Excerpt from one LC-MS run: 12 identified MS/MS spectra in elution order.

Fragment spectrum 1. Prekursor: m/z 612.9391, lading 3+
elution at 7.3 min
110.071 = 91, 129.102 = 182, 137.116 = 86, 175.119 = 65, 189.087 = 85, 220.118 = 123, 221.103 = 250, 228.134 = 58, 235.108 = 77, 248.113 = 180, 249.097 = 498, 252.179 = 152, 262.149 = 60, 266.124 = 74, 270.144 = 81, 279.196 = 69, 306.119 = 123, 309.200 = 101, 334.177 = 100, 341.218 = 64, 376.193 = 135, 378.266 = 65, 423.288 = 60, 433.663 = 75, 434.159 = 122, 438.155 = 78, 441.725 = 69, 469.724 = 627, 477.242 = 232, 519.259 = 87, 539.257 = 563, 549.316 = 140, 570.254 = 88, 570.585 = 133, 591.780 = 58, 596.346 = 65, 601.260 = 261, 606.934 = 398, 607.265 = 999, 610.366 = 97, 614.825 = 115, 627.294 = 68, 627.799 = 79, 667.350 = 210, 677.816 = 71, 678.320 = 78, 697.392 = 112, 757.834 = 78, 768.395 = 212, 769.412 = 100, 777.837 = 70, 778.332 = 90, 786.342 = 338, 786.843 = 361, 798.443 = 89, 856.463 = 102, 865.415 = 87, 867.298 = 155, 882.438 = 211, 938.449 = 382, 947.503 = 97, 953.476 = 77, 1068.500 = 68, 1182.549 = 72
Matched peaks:
m/z 110.071: Imm-H
m/z 175.119: y1
m/z 248.113: b2-H2O
m/z 249.097: b2-NH3
m/z 262.149: y2
m/z 266.124: b2
m/z 306.119: b3-NH3
m/z 334.177: y5 2+
m/z 376.193: y3
m/z 433.663: b8-H2O 2+
m/z 434.159: b8-NH3 2+
m/z 441.725: y7 2+
m/z 477.242: y8 2+
m/z 539.257: y4
m/z 570.254: y15 3+
m/z 570.585: y15 3+ isotope
m/z 591.780: y10 2+
m/z 606.934: parent-H2O 3+
m/z 607.265: parent-NH3 3+
m/z 627.294: y11 2+
m/z 627.799: y11 2+ isotope
m/z 667.350: y5
m/z 677.816: y12 2+
m/z 678.320: y12 2+ isotope
m/z 757.834: y13 2+
m/z 768.395: y6
m/z 777.837: y14-NH3 2+
m/z 778.332: y14-NH3 2+ isotope
m/z 786.342: y14 2+
m/z 786.843: y14 2+ isotope
m/z 865.415: y7-NH3
m/z 867.298: b8-NH3
m/z 882.438: y7
m/z 953.476: y8
m/z 1068.500: y9
m/z 1182.549: y10
Candidate: QHGC[Carbamidomethyl]TANDANTKYNSR, 99%
Error: -0.8 ppm; Bond coverage: 15 of 15; Residues the ladder does not order: none

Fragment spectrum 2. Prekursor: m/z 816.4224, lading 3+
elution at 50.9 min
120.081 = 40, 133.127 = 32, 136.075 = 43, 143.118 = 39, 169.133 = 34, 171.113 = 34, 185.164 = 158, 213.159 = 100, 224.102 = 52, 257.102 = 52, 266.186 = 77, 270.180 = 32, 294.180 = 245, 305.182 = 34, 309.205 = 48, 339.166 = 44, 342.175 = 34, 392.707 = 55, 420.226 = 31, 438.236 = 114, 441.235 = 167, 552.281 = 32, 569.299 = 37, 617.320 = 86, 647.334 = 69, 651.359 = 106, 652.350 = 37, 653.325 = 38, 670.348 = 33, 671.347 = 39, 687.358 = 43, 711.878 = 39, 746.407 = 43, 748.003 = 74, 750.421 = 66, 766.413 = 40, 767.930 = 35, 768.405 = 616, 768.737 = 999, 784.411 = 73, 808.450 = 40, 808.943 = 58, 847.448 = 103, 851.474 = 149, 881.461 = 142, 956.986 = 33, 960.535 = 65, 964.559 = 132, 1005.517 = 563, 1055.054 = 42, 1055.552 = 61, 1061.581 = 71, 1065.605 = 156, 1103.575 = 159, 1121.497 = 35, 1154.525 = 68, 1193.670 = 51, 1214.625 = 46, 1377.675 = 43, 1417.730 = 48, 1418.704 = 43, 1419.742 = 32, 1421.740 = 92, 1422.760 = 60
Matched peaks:
m/z 120.081: Imm-F
m/z 224.102: b3-H2O
m/z 294.180: internal PPV
m/z 339.166: b4
m/z 392.707: y7 2+
m/z 420.226: b5-H2O
m/z 438.236: b5
m/z 441.235: y8 2+
m/z 617.320: y12 2+
m/z 647.334: b14-H2O 2+
m/z 687.358: y6
m/z 768.405: y23 3+
m/z 768.737: y23 3+ isotope
m/z 784.411: y7
m/z 881.461: y8
m/z 956.986: y19 2+
m/z 1005.517: y20 2+
m/z 1055.054: y21 2+
m/z 1055.552: y21 2+ isotope
m/z 1103.575: y22 2+
m/z 1214.625: b13
m/z 1417.730: y14
Candidate: GSPPVPGGPRQPSPGPTPPPFPGNR, 90%
Error: -2.1 ppm; Bond coverage: 10 of 24; Residues the ladder does not order: G1-S2, G7-Q11, P12-S13, P14-T17, P20-R25

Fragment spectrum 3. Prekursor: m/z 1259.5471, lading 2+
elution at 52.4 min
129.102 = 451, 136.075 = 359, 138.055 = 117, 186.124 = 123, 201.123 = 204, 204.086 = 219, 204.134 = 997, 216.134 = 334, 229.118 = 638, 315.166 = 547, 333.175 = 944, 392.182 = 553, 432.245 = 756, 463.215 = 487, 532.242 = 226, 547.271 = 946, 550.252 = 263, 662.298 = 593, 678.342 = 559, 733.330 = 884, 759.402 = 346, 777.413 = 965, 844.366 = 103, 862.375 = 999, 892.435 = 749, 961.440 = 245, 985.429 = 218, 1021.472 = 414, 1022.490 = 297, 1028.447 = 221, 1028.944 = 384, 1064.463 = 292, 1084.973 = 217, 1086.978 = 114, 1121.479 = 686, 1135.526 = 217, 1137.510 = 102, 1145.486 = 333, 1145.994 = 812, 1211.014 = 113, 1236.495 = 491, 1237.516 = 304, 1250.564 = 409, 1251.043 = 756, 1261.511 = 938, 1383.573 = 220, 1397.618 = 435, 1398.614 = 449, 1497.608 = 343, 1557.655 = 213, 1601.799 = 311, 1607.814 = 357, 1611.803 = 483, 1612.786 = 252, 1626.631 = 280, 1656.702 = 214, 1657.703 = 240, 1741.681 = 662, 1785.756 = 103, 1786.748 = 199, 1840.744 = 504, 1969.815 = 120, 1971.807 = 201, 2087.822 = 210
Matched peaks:
m/z 129.102: y1-H2O
m/z 136.075: Imm-Y
m/z 186.124: y2-H2O
m/z 201.123: a2
m/z 204.134: y2
m/z 216.134: internal SK
m/z 229.118: b2
m/z 315.166: y3-H2O
m/z 333.175: y3
m/z 392.182: b3
m/z 432.245: y4
m/z 463.215: b4
m/z 532.242: b5-H2O
m/z 547.271: y5
m/z 550.252: b5
m/z 662.298: y6
m/z 678.342: b6
m/z 733.330: y7
m/z 759.402: b7-H2O
m/z 777.413: b7
m/z 844.366: y8-H2O
m/z 862.375: y8
m/z 892.435: b8
m/z 961.440: y9
m/z 1021.472: b9
m/z 1028.447: y18 2+
m/z 1028.944: y18 2+ isotope
m/z 1084.973: b19-NH3 2+
m/z 1121.479: y10
m/z 1135.526: b10
m/z 1145.486: y20 2+
m/z 1145.994: y20 2+ isotope
m/z 1236.495: y11
m/z 1250.564: parent-H2O 2+
m/z 1251.043: parent-NH3 2+
m/z 1383.573: y12
m/z 1397.618: b12
m/z 1398.614: b12 isotope
m/z 1497.608: y13
m/z 1557.655: b13
m/z 1626.631: y14
m/z 1656.702: b14
m/z 1657.703: b14 isotope
m/z 1741.681: y15
m/z 1785.756: b15
m/z 1786.748: b15 isotope
m/z 1840.744: y16
m/z 1971.807: b17
Candidate: VEYASKVDENFDC[Carbamidomethyl]VEADDVEGK, 99%
Error: -2.3 ppm; Bond coverage: 19 of 21; Residues the ladder does not order: V1-E2, G21-K22

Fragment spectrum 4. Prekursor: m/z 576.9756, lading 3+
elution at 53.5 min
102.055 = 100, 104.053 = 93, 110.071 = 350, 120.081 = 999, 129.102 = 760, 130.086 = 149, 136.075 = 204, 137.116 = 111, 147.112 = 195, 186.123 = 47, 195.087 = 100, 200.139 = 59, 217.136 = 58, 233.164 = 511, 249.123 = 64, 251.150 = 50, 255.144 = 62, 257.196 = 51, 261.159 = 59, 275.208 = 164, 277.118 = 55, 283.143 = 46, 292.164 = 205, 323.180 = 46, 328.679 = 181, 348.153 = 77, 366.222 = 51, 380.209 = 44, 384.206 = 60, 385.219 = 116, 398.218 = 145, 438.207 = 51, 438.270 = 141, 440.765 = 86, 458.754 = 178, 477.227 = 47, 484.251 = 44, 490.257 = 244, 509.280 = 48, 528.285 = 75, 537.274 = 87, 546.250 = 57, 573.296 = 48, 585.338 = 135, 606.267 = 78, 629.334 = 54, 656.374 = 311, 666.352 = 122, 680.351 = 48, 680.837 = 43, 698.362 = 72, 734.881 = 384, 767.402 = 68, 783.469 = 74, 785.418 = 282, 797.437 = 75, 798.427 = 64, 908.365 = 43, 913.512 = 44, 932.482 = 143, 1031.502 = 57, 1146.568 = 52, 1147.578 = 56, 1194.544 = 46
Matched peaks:
m/z 102.055: Imm-E
m/z 110.071: Imm-H
m/z 120.081: Imm-F
m/z 129.102: y1-H2O
m/z 130.086: y1-NH3
m/z 136.075: Imm-Y
m/z 147.112: y1
m/z 186.123: internal GK
m/z 195.087: internal HG
m/z 233.164: a2
m/z 249.123: internal FE-CO
m/z 251.150: internal IH
m/z 257.196: y2-H2O
m/z 261.159: b2
m/z 275.208: y2
m/z 277.118: internal FE
m/z 292.164: internal YK
m/z 323.180: internal HGK
m/z 348.153: internal FEA
m/z 380.209: b3-H2O
m/z 384.206: y6-H2O 2+
m/z 398.218: b3
m/z 438.207: internal HGKD
m/z 438.270: y3
m/z 490.257: y12 3+
m/z 537.274: b9 2+
m/z 585.338: y4
m/z 629.334: y10-NH3 2+
m/z 656.374: y5
m/z 666.352: y11 2+
m/z 680.351: b6-H2O
m/z 698.362: b6
m/z 734.881: y12 2+
m/z 767.402: y6-H2O
m/z 785.418: y6
m/z 797.437: b7
m/z 932.482: y7
m/z 1146.568: y9
m/z 1147.578: y9 isotope
Candidate: FIHGKDVFEAFYKK, 99%
Error: +0.8 ppm; Bond coverage: 11 of 13; Residues the ladder does not order: F1-I2, G4-K5

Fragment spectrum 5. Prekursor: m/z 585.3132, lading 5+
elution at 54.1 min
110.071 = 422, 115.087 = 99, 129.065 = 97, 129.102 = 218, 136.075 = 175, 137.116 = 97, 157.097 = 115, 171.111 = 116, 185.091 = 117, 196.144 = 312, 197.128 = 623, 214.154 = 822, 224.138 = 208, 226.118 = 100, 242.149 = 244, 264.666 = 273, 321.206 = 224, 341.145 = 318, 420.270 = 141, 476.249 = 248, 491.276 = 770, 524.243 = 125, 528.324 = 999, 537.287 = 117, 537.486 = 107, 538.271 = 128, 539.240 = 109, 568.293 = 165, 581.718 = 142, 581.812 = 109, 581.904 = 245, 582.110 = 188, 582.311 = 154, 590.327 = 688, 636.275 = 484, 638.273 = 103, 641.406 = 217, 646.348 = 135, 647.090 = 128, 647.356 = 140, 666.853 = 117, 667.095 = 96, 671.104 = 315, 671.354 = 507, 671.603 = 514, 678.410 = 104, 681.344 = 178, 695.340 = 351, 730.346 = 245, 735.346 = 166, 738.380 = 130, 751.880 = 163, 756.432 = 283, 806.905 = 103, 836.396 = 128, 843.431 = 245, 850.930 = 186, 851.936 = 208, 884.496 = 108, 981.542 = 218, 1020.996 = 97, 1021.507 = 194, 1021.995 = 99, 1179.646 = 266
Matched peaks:
m/z 110.071: Imm-H
m/z 129.065: internal AG
m/z 129.102: y1-H2O
m/z 157.097: internal PS-CO
m/z 185.091: internal PS
m/z 214.154: a2
m/z 224.138: b2-H2O
m/z 226.118: internal PQ
m/z 242.149: b2
m/z 264.666: y4 2+
m/z 321.206: y5 2+
m/z 341.145: internal PQD
m/z 491.276: y8 2+
m/z 528.324: y4
m/z 539.240: internal PTPQD
m/z 568.293: y15 3+
m/z 581.812: y10-NH3 2+
m/z 581.904: parent-NH3 5+
m/z 582.110: parent-NH3 5+ isotope
m/z 582.311: parent-NH3 5+ 2nd isotope
m/z 590.327: y10 2+
m/z 641.406: y5
m/z 738.380: b15-H2O 2+
m/z 756.432: y6
m/z 806.905: b16-H2O 2+
m/z 843.431: y15-NH3 2+
m/z 851.936: y15 2+
m/z 884.496: y7
m/z 981.542: y8
m/z 1179.646: y10
Candidate: QLPSAGPDKNLVTGDHIPTPQDLPQRK, 90%
Error: -2.2 ppm; Bond coverage: 8 of 26; Residues the ladder does not order: Q1-L2, P3-V12, T13-I17, P18-T19, P24-K27

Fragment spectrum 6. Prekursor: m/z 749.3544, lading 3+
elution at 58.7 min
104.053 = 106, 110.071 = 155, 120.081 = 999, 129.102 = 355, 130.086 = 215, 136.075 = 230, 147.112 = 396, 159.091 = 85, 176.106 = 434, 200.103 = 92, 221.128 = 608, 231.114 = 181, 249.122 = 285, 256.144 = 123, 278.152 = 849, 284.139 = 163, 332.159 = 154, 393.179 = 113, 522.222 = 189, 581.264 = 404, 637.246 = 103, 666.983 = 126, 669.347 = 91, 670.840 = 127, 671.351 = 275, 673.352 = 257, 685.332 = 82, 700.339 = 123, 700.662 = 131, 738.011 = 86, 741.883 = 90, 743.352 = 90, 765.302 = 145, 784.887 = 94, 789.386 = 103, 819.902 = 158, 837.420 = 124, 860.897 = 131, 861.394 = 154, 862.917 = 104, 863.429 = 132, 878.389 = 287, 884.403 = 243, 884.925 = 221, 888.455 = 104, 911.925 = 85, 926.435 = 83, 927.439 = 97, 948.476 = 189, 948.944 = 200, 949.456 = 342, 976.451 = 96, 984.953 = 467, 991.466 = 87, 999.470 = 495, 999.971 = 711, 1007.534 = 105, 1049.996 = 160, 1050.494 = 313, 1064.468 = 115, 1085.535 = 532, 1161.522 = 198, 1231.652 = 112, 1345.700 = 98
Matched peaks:
m/z 104.053: Imm-M
m/z 110.071: Imm-H
m/z 120.081: Imm-F
m/z 129.102: y1-H2O
m/z 130.086: y1-NH3
m/z 147.112: y1
m/z 159.091: Imm-W
m/z 221.128: a2
m/z 231.114: b2-H2O
m/z 249.122: b2
m/z 256.144: internal PW-CO
m/z 278.152: y2
m/z 284.139: internal PW
m/z 332.159: b3-H2O
m/z 393.179: y3
m/z 522.222: y4
m/z 581.264: y9 2+
m/z 637.246: y5
m/z 743.352: parent-H2O 3+
m/z 765.302: y6
m/z 819.902: y13 2+
m/z 862.917: b14 2+
m/z 878.389: y7
m/z 927.439: b15 2+
m/z 948.476: b8
m/z 948.944: y15 2+
m/z 984.953: b16 2+
m/z 999.470: y16 2+
m/z 999.971: y16 2+ isotope
m/z 1049.996: y17 2+
m/z 1050.494: y17 2+ isotope
m/z 1064.468: y8
m/z 1085.535: b9
m/z 1161.522: y9
Candidate: FTTEEALRHPWLQDEDMK, 98%
Error: -2.7 ppm; Bond coverage: 14 of 17; Residues the ladder does not order: A6-R8

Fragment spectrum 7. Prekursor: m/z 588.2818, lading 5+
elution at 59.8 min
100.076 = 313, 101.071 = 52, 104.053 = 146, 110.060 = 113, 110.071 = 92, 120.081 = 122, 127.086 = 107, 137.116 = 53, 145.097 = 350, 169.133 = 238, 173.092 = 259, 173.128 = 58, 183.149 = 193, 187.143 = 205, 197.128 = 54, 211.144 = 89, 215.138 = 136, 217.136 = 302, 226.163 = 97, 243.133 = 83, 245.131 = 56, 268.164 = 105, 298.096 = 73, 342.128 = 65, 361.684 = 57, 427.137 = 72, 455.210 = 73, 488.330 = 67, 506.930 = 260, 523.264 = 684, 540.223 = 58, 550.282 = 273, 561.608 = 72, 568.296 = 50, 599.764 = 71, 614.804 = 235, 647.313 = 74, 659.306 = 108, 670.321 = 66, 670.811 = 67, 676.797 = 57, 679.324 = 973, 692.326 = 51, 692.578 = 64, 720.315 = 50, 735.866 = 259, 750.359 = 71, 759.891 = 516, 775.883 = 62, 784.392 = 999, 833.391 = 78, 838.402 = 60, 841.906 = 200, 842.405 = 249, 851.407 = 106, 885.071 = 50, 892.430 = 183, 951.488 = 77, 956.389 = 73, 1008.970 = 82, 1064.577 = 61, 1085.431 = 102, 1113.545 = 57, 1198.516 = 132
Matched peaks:
m/z 104.053: Imm-M
m/z 110.071: Imm-H
m/z 145.097: a2
m/z 173.092: b2
m/z 183.149: internal PL-CO
m/z 187.143: internal TL-CO
m/z 197.128: internal TL-H2O
m/z 211.144: internal PL
m/z 215.138: internal TL
m/z 243.133: internal LE
m/z 268.164: b3-H2O
m/z 298.096: internal C[Carbamidomethyl]H
m/z 427.137: internal EC[Carbamidomethyl]H
m/z 455.210: internal DPIE
m/z 523.264: y12 3+
m/z 540.223: internal LEC[Carbamidomethyl]H
m/z 550.282: y8 2+
m/z 561.608: y13 3+
m/z 614.804: y9 2+
m/z 659.306: internal PLTMTD
m/z 670.321: y10-H2O 2+
m/z 670.811: y10-NH3 2+
m/z 676.797: b12-H2O 2+
m/z 679.324: y10 2+
m/z 735.866: y11 2+
m/z 775.883: y12-NH3 2+
m/z 784.392: y12 2+
m/z 833.391: y13-NH3 2+
m/z 841.906: y13 2+
m/z 842.405: y13 2+ isotope
m/z 892.430: y14 2+
m/z 1113.545: y18 2+
Candidate: ATLEC[Carbamidomethyl]HPLTMTDPIEEHRIC[Carbamidomethyl]VC[Carbamidomethyl]VR, 90%
Error: -1.3 ppm; Bond coverage: 9 of 23; Residues the ladder does not order: A1-T2, L3-H6, P7-M10, H17-R24

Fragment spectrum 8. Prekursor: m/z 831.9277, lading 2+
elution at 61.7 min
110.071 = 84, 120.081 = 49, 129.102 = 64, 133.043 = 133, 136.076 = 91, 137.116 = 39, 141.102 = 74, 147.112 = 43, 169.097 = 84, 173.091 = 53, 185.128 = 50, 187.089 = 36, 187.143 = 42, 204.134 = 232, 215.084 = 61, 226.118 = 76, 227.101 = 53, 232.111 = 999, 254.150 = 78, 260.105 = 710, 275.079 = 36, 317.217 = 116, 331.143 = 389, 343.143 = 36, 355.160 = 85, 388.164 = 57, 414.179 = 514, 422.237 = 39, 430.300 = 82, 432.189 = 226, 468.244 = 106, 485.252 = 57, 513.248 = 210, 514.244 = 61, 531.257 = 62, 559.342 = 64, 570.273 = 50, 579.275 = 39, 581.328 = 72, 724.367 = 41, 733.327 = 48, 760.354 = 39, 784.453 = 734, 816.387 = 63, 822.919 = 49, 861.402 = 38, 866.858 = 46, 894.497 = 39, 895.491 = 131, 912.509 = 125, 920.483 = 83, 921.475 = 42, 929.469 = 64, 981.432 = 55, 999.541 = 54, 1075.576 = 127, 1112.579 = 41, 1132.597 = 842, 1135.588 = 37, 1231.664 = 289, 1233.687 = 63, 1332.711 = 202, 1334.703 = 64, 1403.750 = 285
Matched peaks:
m/z 129.102: y1-H2O
m/z 133.043: a1
m/z 136.076: Imm-Y
m/z 147.112: y1
m/z 173.091: internal AT
m/z 204.134: y2
m/z 226.118: internal QP
m/z 232.111: a2
m/z 260.105: b2
m/z 317.217: y3
m/z 331.143: b3
m/z 355.160: internal PQE
m/z 414.179: b4-H2O
m/z 430.300: y4
m/z 432.189: b4
m/z 468.244: internal PQEL
m/z 513.248: b5-H2O
m/z 531.257: b5
m/z 559.342: y5
m/z 570.273: b6-H2O
m/z 581.328: internal PQELL
m/z 733.327: b7-H2O
m/z 784.453: y7
m/z 822.919: parent-H2O 2+
m/z 894.497: y8-H2O
m/z 895.491: y8-NH3
m/z 912.509: y8
m/z 1075.576: y9
m/z 1132.597: y10
m/z 1231.664: y11
m/z 1332.711: y12
m/z 1403.750: y13
Candidate: C[Carbamidomethyl]VATVGYQPQELLGK, 99%
Error: -2.3 ppm; Bond coverage: 12 of 14; Residues the ladder does not order: C1-V2, P9-Q10

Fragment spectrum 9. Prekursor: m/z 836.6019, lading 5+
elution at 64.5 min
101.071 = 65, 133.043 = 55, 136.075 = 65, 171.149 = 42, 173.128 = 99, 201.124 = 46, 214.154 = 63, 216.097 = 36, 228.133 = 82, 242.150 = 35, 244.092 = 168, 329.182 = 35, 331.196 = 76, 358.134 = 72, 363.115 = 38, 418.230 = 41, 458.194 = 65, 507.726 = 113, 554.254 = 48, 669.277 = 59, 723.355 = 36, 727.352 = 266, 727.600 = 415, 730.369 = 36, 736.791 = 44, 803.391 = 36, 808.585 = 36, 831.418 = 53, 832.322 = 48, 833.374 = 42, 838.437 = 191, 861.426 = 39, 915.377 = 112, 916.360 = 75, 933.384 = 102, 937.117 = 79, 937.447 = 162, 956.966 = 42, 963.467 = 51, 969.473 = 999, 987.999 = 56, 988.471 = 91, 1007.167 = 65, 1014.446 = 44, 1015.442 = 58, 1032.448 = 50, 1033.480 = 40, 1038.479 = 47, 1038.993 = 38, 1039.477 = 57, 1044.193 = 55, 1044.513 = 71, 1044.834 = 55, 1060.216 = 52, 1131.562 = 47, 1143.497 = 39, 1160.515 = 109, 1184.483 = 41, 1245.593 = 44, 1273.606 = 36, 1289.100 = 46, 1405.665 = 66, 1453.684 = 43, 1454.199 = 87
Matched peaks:
m/z 101.071: Imm-Q
m/z 136.075: Imm-Y
m/z 173.128: internal TV-CO
m/z 201.124: internal TV
m/z 214.154: internal QI-CO
m/z 216.097: a2
m/z 228.133: internal VQ
m/z 242.150: internal QI
m/z 244.092: b2
m/z 329.182: y6-H2O 2+
m/z 331.196: y3
m/z 358.134: b3
m/z 418.230: y4
m/z 554.254: b5
m/z 669.277: b6
m/z 730.369: y19 3+
m/z 861.426: y8
m/z 915.377: b8-H2O
m/z 916.360: b8-NH3
m/z 933.384: b8
m/z 937.117: y25 3+
m/z 937.447: y25 3+ isotope
m/z 969.473: y26 3+
m/z 1007.167: y27 3+
m/z 1014.446: b9-H2O
m/z 1015.442: b9-NH3
m/z 1032.448: b9
m/z 1038.479: y18 2+
m/z 1143.497: b10-NH3
m/z 1160.515: b10
m/z 1273.606: b11
m/z 1453.684: y26 2+
m/z 1454.199: y26 2+ isotope
Candidate: NENPVDYTVQIPPSTTYAITPMKRPMEEDGEEKSPSK, 90%
Error: -2.2 ppm; Bond coverage: 14 of 36; Residues the ladder does not order: N1-E2, P4-V5, Y7-T8, P13-A18, T20-D29, G30-K33, P35-K37

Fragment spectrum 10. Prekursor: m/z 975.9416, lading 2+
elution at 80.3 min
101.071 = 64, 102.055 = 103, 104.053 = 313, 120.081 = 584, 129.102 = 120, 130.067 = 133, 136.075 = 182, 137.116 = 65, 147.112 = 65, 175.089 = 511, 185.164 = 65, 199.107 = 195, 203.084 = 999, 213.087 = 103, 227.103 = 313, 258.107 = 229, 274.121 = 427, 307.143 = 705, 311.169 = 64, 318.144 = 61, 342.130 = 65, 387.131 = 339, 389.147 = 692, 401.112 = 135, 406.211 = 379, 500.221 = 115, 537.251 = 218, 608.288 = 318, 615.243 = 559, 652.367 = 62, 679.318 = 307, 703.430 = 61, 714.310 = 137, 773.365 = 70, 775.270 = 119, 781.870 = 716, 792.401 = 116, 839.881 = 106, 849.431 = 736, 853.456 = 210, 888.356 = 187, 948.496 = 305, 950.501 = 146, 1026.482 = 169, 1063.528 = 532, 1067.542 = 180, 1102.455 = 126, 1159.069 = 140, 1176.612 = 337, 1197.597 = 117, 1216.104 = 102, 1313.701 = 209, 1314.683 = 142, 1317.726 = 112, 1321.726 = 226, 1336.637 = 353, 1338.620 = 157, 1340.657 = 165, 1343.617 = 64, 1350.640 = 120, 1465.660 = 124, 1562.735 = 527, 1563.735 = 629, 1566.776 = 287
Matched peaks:
m/z 102.055: Imm-E
m/z 104.053: Imm-M
m/z 129.102: y1-H2O
m/z 147.112: y1
m/z 175.089: a2
m/z 199.107: internal PE-CO
m/z 203.084: b2
m/z 213.087: internal DP
m/z 227.103: internal PE
m/z 258.107: internal AAD
m/z 274.121: b3
m/z 307.143: y2
m/z 342.130: internal DPE
m/z 387.131: internal PEC[Carbamidomethyl]
m/z 389.147: b4
m/z 406.211: y3
m/z 537.251: y4
m/z 608.288: y5
m/z 615.243: b6
m/z 679.318: y6
m/z 714.310: internal PEC[Carbamidomethyl]LDV
m/z 775.270: b7
m/z 781.870: y14 2+
m/z 849.431: y8
m/z 888.356: b8
m/z 948.496: y9
m/z 1063.528: y10
m/z 1102.455: b10
m/z 1176.612: y11
m/z 1336.637: y12
m/z 1562.735: y14
m/z 1563.735: y14 isotope
Candidate: MAADPEC[Carbamidomethyl]LDVGLAAMVC[Carbamidomethyl]K, 99%
Error: -1.7 ppm; Bond coverage: 14 of 17; Residues the ladder does not order: M1-A2, P5-E6, G11-L12

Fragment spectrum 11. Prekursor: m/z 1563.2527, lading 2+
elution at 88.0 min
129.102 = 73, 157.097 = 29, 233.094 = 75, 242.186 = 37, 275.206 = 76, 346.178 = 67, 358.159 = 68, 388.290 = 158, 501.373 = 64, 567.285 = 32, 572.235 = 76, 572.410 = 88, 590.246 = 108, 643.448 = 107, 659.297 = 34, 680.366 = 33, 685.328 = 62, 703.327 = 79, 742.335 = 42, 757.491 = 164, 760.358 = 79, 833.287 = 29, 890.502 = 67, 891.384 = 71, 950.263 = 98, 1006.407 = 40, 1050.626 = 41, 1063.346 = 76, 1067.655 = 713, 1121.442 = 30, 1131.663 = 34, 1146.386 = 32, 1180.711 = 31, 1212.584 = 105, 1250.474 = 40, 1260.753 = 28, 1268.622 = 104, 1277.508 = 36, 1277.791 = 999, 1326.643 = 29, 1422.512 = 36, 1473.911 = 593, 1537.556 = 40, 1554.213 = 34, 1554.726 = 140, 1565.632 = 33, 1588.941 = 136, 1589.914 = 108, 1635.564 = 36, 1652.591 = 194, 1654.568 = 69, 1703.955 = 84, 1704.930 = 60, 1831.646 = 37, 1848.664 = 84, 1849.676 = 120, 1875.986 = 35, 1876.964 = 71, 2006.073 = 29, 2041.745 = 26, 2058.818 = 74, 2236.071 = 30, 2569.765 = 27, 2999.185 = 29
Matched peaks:
m/z 129.102: y1-H2O
m/z 233.094: b2
m/z 242.186: internal LK
m/z 275.206: y2
m/z 346.178: b3
m/z 358.159: internal LED
m/z 388.290: y3
m/z 501.373: y4
m/z 567.285: internal PNVNAA
m/z 572.235: b5-H2O
m/z 572.410: y5
m/z 590.246: b5
m/z 643.448: y6
m/z 685.328: b6-H2O
m/z 703.327: b6
m/z 742.335: b7-H2O
m/z 757.491: y7
m/z 760.358: b7
m/z 891.384: b8
m/z 1006.407: b9
m/z 1050.626: y10-NH3
m/z 1067.655: y10
m/z 1121.442: b10
m/z 1250.474: b11
m/z 1260.753: y12-NH3
m/z 1268.622: y24 2+
m/z 1277.791: y12
m/z 1422.512: b13
m/z 1473.911: y14
m/z 1537.556: b14
m/z 1554.213: parent-H2O 2+
m/z 1554.726: parent-NH3 2+
m/z 1588.941: y15
m/z 1652.591: b15
m/z 1703.955: y16
m/z 1875.986: y18
m/z 2058.818: b19
Candidate: TMLEDLGMDDEGDDDPVPLPNVNAAILKK, 99%
Error: -1.1 ppm; Bond coverage: 20 of 28; Residues the ladder does not order: T1-M2, E4-D5, G12-D13, P16-V17, P18-L19, P20-V22

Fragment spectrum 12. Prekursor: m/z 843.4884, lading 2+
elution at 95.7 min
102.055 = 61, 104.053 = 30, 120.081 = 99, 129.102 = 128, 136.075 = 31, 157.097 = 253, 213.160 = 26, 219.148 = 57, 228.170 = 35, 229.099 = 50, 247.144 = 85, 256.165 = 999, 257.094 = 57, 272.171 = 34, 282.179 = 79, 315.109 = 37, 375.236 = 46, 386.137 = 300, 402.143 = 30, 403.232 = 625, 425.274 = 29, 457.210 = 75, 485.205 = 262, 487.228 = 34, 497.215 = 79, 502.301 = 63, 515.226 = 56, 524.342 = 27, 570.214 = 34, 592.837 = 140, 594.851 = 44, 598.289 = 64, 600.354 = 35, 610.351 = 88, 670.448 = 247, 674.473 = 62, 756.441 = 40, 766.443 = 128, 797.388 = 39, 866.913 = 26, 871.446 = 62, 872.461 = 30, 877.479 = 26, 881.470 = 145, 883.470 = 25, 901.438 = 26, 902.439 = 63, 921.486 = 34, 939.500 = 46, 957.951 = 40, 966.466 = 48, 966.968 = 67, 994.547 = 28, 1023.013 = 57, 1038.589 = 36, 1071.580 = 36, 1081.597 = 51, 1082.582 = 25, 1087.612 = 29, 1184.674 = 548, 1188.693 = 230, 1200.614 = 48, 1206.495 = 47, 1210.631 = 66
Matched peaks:
m/z 120.081: Imm-F
m/z 129.102: a1
m/z 157.097: b1
m/z 213.160: internal IV
m/z 219.148: internal VF-CO
m/z 228.170: a2
m/z 247.144: internal VF
m/z 256.165: b2
m/z 315.109: internal PGC[Carbamidomethyl]
m/z 375.236: a3
m/z 402.143: internal PGC[Carbamidomethyl]S
m/z 403.232: b3
m/z 425.274: internal IPLT
m/z 502.301: b4
m/z 515.226: internal PGC[Carbamidomethyl]SI
m/z 524.342: internal PLTIV
m/z 592.837: y11 2+
m/z 670.448: y6
m/z 756.441: y14-H2O 2+
m/z 1087.612: y10
m/z 1184.674: y11
Candidate: [Carbamyl]-IVFVPGC[Carbamidomethyl]SIPLTIVK, 90%
Error: +2.2 ppm; Bond coverage: 6 of 14; Residues the ladder does not order: G6-I9, P10-K15

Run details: The analysed material came from Homo sapiens. Recorded for this sample: extract: whole proteome; method: triplex SILAC (light/medium/heavy), basic reversed-phase fractionation, Q Exactive; silac mix: light lenalidomide 1 uM, medium lenalidomide 10 uM, heavy DMSO; fraction: 07. The digesting enzyme was trypsin. Peptide fragmentation: HCD.